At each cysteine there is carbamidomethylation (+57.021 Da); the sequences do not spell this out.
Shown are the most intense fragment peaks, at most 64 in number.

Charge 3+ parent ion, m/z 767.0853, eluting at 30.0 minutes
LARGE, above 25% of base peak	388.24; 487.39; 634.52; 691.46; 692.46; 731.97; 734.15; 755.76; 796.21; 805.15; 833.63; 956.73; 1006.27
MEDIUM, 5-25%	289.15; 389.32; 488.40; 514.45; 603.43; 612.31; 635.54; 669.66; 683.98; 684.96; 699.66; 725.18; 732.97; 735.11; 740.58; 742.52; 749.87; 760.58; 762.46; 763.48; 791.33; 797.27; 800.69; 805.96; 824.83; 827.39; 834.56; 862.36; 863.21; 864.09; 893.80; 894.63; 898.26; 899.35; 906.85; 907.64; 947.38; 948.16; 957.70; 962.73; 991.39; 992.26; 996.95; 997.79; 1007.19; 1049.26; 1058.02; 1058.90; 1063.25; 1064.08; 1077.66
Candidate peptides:
1) IATDIGKTPVQVNEAAGFVVNR (99%)
PTMs: none; Molecular formula: C101H167N29O32; Error: +0.4 ppm; Explained intensity: 54%; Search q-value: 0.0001; Protein match: 3-hydroxybutyryl-CoA dehydrogenase (B2M23_01185, A0AAC9QR95); Residues: 165-186; Protein's organism: Eubacterium limosum; Neutral mass: 2298.234 Da; Residues whose order the peaks leave open: I1-I5, G6-K7, T8-N13
Peak assignments:
289.15  y2+
388.24  y3+
389.32  y3+ 13C
487.39  y4+
488.40  y4+ 13C
514.45  b5+
603.43  b12-H2O++
634.52  y5+
635.54  y5+ 13C
669.66  b13++
691.46  y6+
692.46  y6+ 13C
699.66  b7+
734.15  b14++
762.46  y7+
763.48  y7+ 13C
796.21  b16-H2O++
805.15  b16++
833.63  y8+ or b17++
893.80  y17++
956.73  b19++
1006.27  b20++
1049.26  y20-H2O++
1063.25  b21++

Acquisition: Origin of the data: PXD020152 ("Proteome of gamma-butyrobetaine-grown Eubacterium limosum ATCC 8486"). Taxonomy: Eubacterium limosum. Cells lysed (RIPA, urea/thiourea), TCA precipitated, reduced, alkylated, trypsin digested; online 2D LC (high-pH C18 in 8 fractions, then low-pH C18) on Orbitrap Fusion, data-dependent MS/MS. Conditions of this sample: strain: ATCC 8486; genome: CP019962.1; material: cells; treatment: gamma-butyrobetaine as growth substrate; dose: 50 mM; medium: defined anaerobic low salt medium. Cleaved with trypsin. Spectrometer: Orbitrap Fusion. Fragment tolerance: 0.5 m/z.